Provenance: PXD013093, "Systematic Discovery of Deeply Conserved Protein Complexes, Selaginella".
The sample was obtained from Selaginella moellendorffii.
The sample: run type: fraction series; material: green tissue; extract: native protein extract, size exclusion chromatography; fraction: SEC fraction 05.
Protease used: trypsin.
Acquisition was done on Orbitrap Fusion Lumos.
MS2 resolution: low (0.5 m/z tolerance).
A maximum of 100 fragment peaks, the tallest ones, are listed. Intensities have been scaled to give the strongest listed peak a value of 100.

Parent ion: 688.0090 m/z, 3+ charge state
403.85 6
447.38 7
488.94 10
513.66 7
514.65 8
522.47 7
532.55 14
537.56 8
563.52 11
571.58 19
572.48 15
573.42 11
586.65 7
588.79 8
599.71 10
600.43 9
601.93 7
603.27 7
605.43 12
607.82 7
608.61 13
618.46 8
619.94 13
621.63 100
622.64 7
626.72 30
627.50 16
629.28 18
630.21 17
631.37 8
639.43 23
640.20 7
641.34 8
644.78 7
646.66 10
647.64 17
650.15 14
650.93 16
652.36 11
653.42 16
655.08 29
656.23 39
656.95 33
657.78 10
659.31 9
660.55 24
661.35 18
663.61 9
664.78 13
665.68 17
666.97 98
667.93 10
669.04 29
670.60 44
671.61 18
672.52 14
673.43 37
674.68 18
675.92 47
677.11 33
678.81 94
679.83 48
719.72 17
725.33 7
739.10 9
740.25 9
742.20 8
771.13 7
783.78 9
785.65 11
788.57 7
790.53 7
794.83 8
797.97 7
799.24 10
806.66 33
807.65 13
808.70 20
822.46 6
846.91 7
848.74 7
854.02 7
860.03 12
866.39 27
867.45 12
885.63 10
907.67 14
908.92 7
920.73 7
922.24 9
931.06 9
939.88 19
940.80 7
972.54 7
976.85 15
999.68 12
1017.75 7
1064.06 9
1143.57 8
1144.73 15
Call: ALM(+15.99)DHDATGASGLSTETIKK (prob. 99%)
PTMs: oxidation on M3 | Molecular formula: C85H144N24O33S | Monoisotopic mass: 2061.0048 Da | Precursor mass error: +0.2 ppm | Matched intensity: 7% | Cleavages seen: 5 of 19 | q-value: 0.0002 | From protein: etheroleic acid synthase (CYP74J1, D8T6U4) | Location: 225-244 | Residues whose order the peaks leave open: A1-D4, H5-A10, S11-G12, S14-T15, E16-K20
Matched peaks:
806.66 → y7+
808.70 → y16++
532.55 → y10++
807.65 → y7+ M+1
1143.57 → b12+
618.46 → y5+
447.38 → b4+
403.85 → y7++